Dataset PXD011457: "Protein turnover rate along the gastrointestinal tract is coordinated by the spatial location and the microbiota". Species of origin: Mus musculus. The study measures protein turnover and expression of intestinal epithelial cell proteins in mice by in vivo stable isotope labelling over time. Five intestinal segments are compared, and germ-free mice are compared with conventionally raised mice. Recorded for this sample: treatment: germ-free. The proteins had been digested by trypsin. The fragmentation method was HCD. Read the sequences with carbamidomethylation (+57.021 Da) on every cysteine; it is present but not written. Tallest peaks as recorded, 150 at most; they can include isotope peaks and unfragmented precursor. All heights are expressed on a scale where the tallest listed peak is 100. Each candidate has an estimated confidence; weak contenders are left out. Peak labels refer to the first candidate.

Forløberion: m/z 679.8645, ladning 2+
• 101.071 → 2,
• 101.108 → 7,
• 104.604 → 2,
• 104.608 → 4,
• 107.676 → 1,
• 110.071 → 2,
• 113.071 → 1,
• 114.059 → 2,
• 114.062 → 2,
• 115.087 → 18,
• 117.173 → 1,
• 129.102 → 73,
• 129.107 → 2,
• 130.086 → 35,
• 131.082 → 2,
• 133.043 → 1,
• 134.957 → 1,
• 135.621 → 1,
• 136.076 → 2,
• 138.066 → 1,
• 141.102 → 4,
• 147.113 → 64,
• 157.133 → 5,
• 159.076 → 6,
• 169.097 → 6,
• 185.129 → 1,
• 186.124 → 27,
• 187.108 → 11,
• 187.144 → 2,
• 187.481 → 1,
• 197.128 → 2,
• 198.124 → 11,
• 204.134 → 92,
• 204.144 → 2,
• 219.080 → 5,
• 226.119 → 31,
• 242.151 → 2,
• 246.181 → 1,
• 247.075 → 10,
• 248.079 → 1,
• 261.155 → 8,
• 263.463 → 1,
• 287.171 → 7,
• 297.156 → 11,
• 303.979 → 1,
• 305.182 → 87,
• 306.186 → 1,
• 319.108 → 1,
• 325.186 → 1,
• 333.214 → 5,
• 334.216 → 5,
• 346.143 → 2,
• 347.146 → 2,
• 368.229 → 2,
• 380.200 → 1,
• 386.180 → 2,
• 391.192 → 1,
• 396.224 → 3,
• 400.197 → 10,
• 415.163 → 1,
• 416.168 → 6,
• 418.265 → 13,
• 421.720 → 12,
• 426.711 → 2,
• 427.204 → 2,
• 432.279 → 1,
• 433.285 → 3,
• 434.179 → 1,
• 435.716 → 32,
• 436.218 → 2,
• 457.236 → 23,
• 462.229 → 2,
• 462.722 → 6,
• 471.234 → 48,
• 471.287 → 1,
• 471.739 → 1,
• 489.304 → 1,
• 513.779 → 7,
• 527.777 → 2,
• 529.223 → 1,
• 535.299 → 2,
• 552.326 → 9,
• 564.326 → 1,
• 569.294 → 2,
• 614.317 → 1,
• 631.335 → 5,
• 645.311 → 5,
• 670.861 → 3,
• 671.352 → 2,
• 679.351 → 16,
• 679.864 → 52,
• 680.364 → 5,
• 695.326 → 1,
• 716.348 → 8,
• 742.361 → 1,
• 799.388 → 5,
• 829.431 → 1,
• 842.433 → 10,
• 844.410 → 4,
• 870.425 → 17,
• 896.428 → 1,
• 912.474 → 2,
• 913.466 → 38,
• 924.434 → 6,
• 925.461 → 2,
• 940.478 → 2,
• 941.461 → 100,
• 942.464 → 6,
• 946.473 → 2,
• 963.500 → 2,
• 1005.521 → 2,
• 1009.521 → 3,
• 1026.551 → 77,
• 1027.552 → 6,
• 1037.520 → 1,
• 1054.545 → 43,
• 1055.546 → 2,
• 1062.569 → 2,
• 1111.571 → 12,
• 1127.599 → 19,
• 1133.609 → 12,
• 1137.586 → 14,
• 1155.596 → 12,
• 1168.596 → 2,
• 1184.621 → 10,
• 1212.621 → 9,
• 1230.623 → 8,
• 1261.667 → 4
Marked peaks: [(147.113, "y1"), (204.134, "y2"), (305.182, "y3"), (418.265, "y4"), (489.304, "y5"), (963.500, "y9"), (1062.569, "y10"), (1133.609, "y11"), (1261.667, "y12"), (631.335, "y12^2"), (226.119, "b2"), (297.156, "b3"), (396.224, "b4"), (552.326, "b5"), (799.388, "b7"), (400.197, "b7^2"), (870.425, "b8"), (435.716, "b8^2"), (941.461, "b9"), (471.234, "b9^2"), (1054.545, "b10"), (527.777, "b10^2"), (1155.596, "b11"), (1212.621, "b12"), (129.102, "y1-H2O"), (130.086, "y1-NH3"), (186.124, "y2-H2O"), (187.108, "y2-NH3"), (287.171, "y3-H2O"), (471.287, "y5-H2O"), (946.473, "y9-NH3"), (535.299, "b5-NH3"), (695.326, "b6-NH3"), (391.192, "b7-H2O^2"), (426.711, "b8-H2O^2"), (427.204, "b8-NH3^2"), (924.434, "b9-NH3"), (462.229, "b9-H2O^2"), (462.722, "b9-NH3^2"), (1037.520, "b10-NH3"), (1137.586, "b11-H2O"), (569.294, "b11-H2O^2"), (198.124, "a2"), (368.229, "a4"), (842.433, "a8"), (913.466, "a9"), (1026.551, "a10"), (1127.599, "a11"), (1184.621, "a12"), (670.861, "prec-H2O^2"), (671.352, "prec-NH3^2"), (679.864, "prec^2"), (131.082, "internal SA-CO"), (157.133, "internal AI-CO"), (159.076, "internal SA"), (185.129, "internal AI"), (319.108, "internal CSA"), (101.071, "immonium Q"), (101.108, "immonium K"), (133.043, "immonium C(cam)"), (306.186, "y3+i"), (436.218, "b8^2+i"), (471.739, "b9^2+i"), (680.364, "prec^2+i"), (942.464, "b9+i"), (1027.552, "a10+i"), (1055.546, "b10+i")]
Proposed peptide: PQAVRCSAAITGK (confident, 99%)
Mods: only the fixed ones
Calculated monoisotopic mass: 1357.7136 Da
Intensity explained: 82%
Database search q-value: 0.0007
Protein: Calcium-activated chloride channel regulator 1 (Clca1, Q9D7Z6)
Location: 182-194
Order taken from the database: C6-S7